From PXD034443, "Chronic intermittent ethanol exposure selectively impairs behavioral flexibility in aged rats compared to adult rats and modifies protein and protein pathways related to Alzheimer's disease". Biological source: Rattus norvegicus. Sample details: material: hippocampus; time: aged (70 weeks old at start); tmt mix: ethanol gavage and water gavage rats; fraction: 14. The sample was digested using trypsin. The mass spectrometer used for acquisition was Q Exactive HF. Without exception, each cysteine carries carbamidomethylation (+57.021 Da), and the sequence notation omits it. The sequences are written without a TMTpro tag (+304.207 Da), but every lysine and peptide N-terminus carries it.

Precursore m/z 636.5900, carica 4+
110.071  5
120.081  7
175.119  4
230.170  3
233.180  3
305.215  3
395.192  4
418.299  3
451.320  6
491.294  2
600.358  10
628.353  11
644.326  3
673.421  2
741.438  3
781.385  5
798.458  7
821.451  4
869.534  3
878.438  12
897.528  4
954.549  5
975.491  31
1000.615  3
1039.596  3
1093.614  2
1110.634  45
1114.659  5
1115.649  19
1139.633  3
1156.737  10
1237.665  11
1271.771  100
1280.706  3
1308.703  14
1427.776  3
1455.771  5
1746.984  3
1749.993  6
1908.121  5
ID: WHLGVGPEGAFLPPHQGFHR
Posterior probability: 99%
Chemical formula: C114[13C]7H172N32[15N]2O27 | Monoisotopic mass: 2542.3307 Da | Error: +0.1 ppm | Cleavages seen: 14 of 19 | From protein: Arylsulfatase A (Arsa, F7FF93) | Species: Rattus norvegicus | Order not shown by the fragments: P7-G9, Q16-H19
Fragment annotation:
ion	m/z
y1 +R	175.119
y5	644.326
y6 +H	781.385
y7 +P	878.438
y8 +P	975.491
b1 +W	491.294
b2 +H	628.353
b3 +L	741.438
b4 +G	798.458
b5 +V	897.528
b6 +G	954.549
b9 +PEG	1237.665
b10 +A	1308.703
b11 +F	1455.771
a2	600.358
a5	869.534
a10	1280.706
a11	1427.776
immonium H	110.071
immonium F	120.081
tag ion	305.215